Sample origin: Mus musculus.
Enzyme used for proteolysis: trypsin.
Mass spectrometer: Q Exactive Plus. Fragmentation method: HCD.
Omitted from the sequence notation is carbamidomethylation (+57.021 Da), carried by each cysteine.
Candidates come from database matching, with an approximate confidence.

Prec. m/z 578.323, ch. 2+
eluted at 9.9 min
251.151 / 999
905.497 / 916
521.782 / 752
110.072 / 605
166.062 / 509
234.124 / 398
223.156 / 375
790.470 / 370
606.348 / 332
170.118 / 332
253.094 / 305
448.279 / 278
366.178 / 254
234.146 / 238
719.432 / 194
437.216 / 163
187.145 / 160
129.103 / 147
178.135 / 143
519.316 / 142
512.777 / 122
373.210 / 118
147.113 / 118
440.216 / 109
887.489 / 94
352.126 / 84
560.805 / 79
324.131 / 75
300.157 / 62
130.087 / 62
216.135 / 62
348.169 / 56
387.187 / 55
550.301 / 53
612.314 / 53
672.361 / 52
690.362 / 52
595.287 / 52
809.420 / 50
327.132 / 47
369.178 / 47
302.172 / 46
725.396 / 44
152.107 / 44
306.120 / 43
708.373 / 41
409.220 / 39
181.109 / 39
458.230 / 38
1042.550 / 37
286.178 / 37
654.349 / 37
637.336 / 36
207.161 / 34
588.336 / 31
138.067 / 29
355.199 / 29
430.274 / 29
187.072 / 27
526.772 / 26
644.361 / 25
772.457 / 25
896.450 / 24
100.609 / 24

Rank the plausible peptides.
LHDALSAK[hydroxyisobutyryl]SK
Match confidence: probable
Lower-ranked matches: nothing close

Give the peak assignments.
110.07 = Imm-H, 129.10 = y1-H2O, 130.09 = y1-NH3, 147.11 = y1, 187.07 = internal DA, 216.14 = y2-H2O, 223.16 = a2, 234.15 = y2, 251.15 = b2, 253.09 = internal HD, 286.18 = internal AK[hydroxyisobutyryl], 300.16 = internal DAL, 302.17 = internal K[hydroxyisobutyryl]S, 324.13 = internal HDA, 348.17 = b3-H2O, 355.20 = internal SAK[hydroxyisobutyryl]-H2O, 366.18 = b3, 373.21 = internal SAK[hydroxyisobutyryl], 387.19 = internal DALS, 409.22 = a4, 437.22 = b4, 448.28 = y3, 512.78 = y9-H2O++, 519.32 = y4, 521.78 = y9++, 550.30 = b5, 588.34 = y5-H2O, 606.35 = y5, 637.34 = b6, 690.36 = b7-H2O, 708.37 = b7, 719.43 = y6, 772.46 = y7-H2O, 790.47 = y7, 887.49 = y8-H2O, 905.50 = y8, 1042.55 = y9